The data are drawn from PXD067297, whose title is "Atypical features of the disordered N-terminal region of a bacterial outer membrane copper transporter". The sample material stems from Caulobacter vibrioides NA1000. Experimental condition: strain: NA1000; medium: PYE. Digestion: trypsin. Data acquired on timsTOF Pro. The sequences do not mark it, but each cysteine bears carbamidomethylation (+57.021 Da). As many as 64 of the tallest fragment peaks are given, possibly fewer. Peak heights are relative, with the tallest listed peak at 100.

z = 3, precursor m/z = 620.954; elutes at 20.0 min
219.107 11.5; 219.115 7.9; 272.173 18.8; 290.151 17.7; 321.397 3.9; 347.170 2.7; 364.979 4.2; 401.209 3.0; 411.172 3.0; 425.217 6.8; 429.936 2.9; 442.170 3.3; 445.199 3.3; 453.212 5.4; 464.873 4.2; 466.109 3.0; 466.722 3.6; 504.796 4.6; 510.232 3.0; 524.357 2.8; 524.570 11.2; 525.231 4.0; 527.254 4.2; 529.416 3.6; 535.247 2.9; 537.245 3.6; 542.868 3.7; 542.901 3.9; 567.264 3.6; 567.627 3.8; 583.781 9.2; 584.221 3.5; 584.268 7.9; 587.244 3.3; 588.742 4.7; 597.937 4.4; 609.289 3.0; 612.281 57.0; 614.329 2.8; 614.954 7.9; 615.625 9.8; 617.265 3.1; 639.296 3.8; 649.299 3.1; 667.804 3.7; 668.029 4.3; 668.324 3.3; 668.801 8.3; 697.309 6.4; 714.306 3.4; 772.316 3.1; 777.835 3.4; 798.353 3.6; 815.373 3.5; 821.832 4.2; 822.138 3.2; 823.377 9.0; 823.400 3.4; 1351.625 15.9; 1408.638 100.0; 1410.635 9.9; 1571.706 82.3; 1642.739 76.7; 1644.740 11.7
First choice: AFAYGQGPSAHCAAAEPR
How sure: 99%
Not ruled out: n/a
Explained intensity: 68% | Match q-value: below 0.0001 | Protein's organism: Caulobacter vibrioides | Observed mass: 1859.840 Da
Assignments: 219.115 (b2), 272.173 (y2), 290.151 (b3), 401.209 (y3), 425.217 (a4), 453.212 (b4), 510.232 (b5), 524.570 (y15+++), 535.247 (y10++), 583.781 (y11++), 612.281 (y12++), 614.329 (y6), 614.954 (precursor-H2O+++), 667.804 (y13-NH3++), 777.835 (y15-NH3++), 1351.625 (y13), 1408.638 (y14), 1571.706 (y15), 1642.739 (y16)